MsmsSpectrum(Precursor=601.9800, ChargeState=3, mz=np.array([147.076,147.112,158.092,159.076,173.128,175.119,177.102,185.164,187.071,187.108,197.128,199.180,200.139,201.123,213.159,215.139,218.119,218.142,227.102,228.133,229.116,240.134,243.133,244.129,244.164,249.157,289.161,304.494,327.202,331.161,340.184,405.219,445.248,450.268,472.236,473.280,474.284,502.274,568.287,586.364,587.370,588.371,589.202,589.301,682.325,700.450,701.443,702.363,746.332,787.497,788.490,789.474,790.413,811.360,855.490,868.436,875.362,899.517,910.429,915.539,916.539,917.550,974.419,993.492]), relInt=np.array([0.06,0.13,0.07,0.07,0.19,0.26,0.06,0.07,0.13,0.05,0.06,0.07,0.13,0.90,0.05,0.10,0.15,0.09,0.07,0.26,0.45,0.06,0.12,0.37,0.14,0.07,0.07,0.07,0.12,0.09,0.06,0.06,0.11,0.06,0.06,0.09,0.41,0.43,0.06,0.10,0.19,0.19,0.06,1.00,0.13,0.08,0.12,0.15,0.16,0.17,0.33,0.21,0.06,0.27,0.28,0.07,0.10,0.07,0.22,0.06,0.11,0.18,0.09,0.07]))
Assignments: y7 at 589.301; a2 at 201.123; b2 at 229.116; y6 at 502.274; y1 at 175.119; y5 at 445.248; y11 at 993.492; b8 at 868.436; y3 at 289.161; y1-NH3 at 158.092; b4 at 472.236; b3-NH3 at 340.184
Call: VEKDPELGFSISGGVGGR
Assignment confidence: 0.99
PTMs: none
Formula: C78H126N22O27
Calculated monoisotopic mass: 1802.9163 Da
Precursor error: +1.0 ppm
Matched intensity: 34%
Backbone bonds with an ion: 9 of 17
Source protein: Erbin (ERBIN, Q96RT1)
Position in protein: 1326-1343
Organism: Homo sapiens

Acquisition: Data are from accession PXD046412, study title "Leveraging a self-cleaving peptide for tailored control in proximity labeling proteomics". Source organism: Homo sapiens. Experimental condition: material: cells; extract: streptavidin pull-down of biotinylated proteins. Digestion protease: trypsin. The instrument used was Q Exactive HF. Charge deconvolution was applied to those fragments whose charge was readable.